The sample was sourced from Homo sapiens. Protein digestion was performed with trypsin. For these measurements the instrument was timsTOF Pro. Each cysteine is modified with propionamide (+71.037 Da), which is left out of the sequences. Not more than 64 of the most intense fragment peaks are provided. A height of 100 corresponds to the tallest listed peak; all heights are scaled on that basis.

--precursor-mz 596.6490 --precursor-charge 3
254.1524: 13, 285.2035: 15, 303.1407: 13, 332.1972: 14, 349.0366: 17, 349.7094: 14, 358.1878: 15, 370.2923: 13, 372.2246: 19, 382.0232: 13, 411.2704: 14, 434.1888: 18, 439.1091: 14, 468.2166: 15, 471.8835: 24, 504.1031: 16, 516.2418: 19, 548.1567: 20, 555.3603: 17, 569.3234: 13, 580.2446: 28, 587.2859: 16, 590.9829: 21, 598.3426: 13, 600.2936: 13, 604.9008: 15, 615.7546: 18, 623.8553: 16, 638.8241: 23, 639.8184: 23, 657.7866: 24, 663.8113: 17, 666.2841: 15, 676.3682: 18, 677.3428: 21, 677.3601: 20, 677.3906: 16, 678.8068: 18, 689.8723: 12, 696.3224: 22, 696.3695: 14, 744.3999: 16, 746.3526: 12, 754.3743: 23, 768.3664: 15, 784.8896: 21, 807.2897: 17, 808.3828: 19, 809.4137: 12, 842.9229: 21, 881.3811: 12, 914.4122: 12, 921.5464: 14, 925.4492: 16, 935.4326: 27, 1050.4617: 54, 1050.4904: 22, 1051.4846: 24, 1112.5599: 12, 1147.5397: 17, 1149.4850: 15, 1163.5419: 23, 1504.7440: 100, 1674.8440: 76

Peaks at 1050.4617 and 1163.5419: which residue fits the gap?
Subtraction gives 113.0802, which matches the residue mass of leucine or isoleucine (L/I) (113.0841).

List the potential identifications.
LGILDLLDEECKMPK - 99%

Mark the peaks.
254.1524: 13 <unknown>, 285.2035: 15 <unknown>, 303.1407: 13 <unknown>, 332.1972: 14 <unknown>, 349.0366: 17 <unknown>, 349.7094: 14 <unknown>, 358.1878: 15 <unknown>, 370.2923: 13 <unknown>, 372.2246: 19 <unknown>, 382.0232: 13 <unknown>, 411.2704: 14 <unknown>, 434.1888: 18 <internal CKM>, 439.1091: 14 <unknown>, 468.2166: 15 <y(7)(2+)>, 471.8835: 24 <unknown>, 504.1031: 16 <unknown>, 516.2418: 19 <unknown>, 548.1567: 20 <unknown>, 555.3603: 17 <unknown>, 569.3234: 13 <unknown>, 580.2446: 28 <unknown>, 587.2859: 16 <unknown>, 590.9829: 21 <parent-NH3(3+)>, 598.3426: 13 <unknown>, 600.2936: 13 <unknown>, 604.9008: 15 <unknown>, 615.7546: 18 <unknown>, 623.8553: 16 <unknown>, 638.8241: 23 <y(10)(2+)>, 639.8184: 23 <unknown>, 657.7866: 24 <unknown>, 663.8113: 17 <unknown>, 666.2841: 15 <unknown>, 676.3682: 18 <unknown>, 677.3428: 21 <y(5)>, 677.3601: 20 <unknown>, 677.3906: 16 <unknown>, 678.8068: 18 <unknown>, 689.8723: 12 <unknown>, 696.3224: 22 <y(11)(2+)>, 696.3695: 14 <unknown>, 744.3999: 16 <unknown>, 746.3526: 12 <unknown>, 754.3743: 23 <unknown>, 768.3664: 15 <unknown>, 784.8896: 21 <unknown>, 807.2897: 17 <unknown>, 808.3828: 19 <unknown>, 809.4137: 12 <y(13)(2+)>, 842.9229: 21 <unknown>, 881.3811: 12 <unknown>, 914.4122: 12 <unknown>, 921.5464: 14 <unknown>, 925.4492: 16 <unknown>, 935.4326: 27 <y(7)>, 1050.4617: 54 <y(8)>, 1050.4904: 22 <unknown>, 1051.4846: 24 <unknown>, 1112.5599: 12 <unknown>, 1147.5397: 17 <unknown>, 1149.4850: 15 <unknown>, 1163.5419: 23 <y(9)>, 1504.7440: 100 <y(12)>, 1674.8440: 76 <y(14)>

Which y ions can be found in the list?
y5, y7, y8, y9, y10, y11, y12, y13 and y14.

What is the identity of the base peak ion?
m/z 1504.7440 is identified as y(12), representing the last 12 residues (LDLLDEECKMPK), charge 1+.

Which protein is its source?
Unconventional myosin-Va (MYO5A, Q9Y4I1), residues 503 to 517.